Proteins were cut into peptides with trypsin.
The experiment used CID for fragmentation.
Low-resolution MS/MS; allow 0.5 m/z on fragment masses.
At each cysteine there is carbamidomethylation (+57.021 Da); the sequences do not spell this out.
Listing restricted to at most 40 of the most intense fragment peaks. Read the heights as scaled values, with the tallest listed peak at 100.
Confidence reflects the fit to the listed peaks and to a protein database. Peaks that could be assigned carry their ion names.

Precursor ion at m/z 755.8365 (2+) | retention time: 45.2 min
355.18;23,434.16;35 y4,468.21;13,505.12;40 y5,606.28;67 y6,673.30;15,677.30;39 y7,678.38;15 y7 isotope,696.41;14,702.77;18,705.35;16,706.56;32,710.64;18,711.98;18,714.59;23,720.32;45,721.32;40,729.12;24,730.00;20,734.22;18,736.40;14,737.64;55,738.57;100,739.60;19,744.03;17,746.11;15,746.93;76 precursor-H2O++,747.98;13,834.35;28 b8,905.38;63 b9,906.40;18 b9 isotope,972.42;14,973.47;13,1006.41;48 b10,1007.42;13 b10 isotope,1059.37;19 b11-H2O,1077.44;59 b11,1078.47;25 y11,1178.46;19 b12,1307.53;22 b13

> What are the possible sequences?
IFGDQDSAATATEGQ 0.99

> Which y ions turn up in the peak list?
y4, y5, y6, y7 and y11.

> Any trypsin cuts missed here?
The peptide contains none.